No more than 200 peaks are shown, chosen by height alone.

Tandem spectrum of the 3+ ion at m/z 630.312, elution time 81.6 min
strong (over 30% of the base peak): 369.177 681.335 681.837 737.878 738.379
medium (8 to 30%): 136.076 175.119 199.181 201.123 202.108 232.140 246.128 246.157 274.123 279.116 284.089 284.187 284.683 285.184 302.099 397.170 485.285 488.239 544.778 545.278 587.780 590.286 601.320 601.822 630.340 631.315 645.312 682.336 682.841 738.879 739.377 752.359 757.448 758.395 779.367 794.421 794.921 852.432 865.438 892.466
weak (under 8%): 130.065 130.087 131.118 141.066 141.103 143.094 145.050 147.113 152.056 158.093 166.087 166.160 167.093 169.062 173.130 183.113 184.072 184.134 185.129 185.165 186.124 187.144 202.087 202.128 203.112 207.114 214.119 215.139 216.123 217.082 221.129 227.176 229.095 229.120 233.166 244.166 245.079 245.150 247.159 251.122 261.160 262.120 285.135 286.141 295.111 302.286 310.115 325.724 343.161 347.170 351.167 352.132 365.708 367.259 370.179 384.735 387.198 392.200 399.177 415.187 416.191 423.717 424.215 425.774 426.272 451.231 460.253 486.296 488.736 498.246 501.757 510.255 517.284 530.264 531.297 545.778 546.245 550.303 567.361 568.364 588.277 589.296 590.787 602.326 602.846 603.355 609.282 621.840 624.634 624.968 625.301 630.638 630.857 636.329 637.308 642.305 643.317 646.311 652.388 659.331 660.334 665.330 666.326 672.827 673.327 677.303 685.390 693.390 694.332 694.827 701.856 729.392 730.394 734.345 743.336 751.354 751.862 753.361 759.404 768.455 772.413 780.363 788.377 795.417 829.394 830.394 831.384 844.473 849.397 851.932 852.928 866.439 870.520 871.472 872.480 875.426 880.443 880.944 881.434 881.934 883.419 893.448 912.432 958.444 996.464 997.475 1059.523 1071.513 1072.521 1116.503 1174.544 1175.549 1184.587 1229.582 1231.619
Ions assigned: y1 at 175.119 | y2 at 246.157 | y4 at 531.297 | y6(2+) at 423.717 | y7(2+) at 488.239 | y8(2+) at 544.778 | y9(2+) at 601.320 | y10(2+) at 681.335 | y11(2+) at 737.878 | y12(2+) at 794.421 | y13(2+) at 851.932 | y14(2+) at 880.443 | b3 at 302.099 | b4 at 415.187 | b10 at 1229.582 | y1-17 at 158.093 | y5-17 at 643.317 | y6-17 at 829.394 | y7-17 at 958.444 | y8-17 at 1071.513 | y10-17(2+) at 672.827 | b2-18 at 169.062 | b3-18 at 284.089 | b4-18 at 397.170 | b5-18 at 510.255 | b14-17(2+) at 849.397 | parent-17(3+) at 624.634 | int(IL-28) at 199.181 | int(DI-28) at 201.123 | int(IL) at 227.176 | int(DI) at 229.120 | int(LC(cam)-28) at 246.128 | int(LC(cam)) at 274.123 | int(GDI) at 286.141 | int(DI-28) 13C at 202.128 | y2 13C at 247.159 | y6(2+) 13C at 424.215 | y7(2+) 13C at 488.736 | y8(2+) 13C at 545.278 | y8(2+) 13C2 at 545.778 | y9(2+) 13C at 601.822 | y9(2+) 13C2 at 602.326 | parent-17(3+) 13C at 624.968 | parent-17(3+) 13C2 at 625.301 | y10-17(2+) 13C at 673.327 | y10(2+) 13C at 681.837 | y10(2+) 13C2 at 682.336 | y10(2+) 13C3 at 682.841 | y11(2+) 13C at 738.379 | y11(2+) 13C2 at 738.879 | y11(2+) 13C3 at 739.377 | y12(2+) 13C at 794.921 | y12(2+) 13C2 at 795.417 | y6-17 13C at 830.394 | y13(2+) 13C at 852.432 | y13(2+) 13C2 at 852.928 | y14(2+) 13C at 880.944 | y8-17 13C at 1072.521
Candidate: EGDILC(cam)LLEWEREAR
ID confidence: 99%
Lower-ranked matches: nothing close
Modified residues: carbamidomethylation on C6 | Calculated mass: 1887.9149 Da | Backbone bonds with an ion: 13 of 14 | Protein match: 40S ribosomal protein S28 (Esi_0216_0041, D7FRM9) | Protein's organism: Ectocarpus siliculosus | Precursor neutral mass: 1887.914 Da | Residues the ladder does not order: R12-E13

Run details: In terms of species, the sample is from Ectocarpus siliculosus. Sample conditions: strain: Ec32; material: histones from isolated nuclei; extract: acid-extracted histones, SDS-PAGE gel band, protease digest. Proteolytic enzyme: trypsin. How were the spectra acquired? On Q Exactive HF-X, using HCD.